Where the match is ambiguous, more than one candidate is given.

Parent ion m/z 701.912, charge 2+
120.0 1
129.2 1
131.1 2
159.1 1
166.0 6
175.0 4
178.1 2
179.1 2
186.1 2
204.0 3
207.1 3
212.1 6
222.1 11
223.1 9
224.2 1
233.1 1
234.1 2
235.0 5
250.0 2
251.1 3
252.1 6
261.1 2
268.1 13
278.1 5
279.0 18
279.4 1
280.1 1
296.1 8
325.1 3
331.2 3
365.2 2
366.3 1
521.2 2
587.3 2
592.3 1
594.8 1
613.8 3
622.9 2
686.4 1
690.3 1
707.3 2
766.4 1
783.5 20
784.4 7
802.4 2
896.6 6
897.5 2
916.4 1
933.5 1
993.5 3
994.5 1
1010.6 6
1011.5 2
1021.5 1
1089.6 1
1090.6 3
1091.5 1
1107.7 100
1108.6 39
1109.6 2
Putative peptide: (cam)-THPNLPVSVILR
Probability correct: 0.80
Marked peaks: a1 131.1, y1 175.0, a2 268.1, b2-18 278.1, b2-17 279.0, b2 296.1, y11-18(2+) 613.8, y7 783.5, y7 M+1 784.4, y8 896.6, y8 M+1 897.5, y9 1010.6, y9 M+1 1011.5, y10-17 1090.6, y10-17 M+1 1091.5, y10 1107.7, y10 M+1 1108.6

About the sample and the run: Proteins were cut into peptides with trypsin. MS2 fragmentation method: HCD. Expect fragment mass errors of up to 0.5 m/z.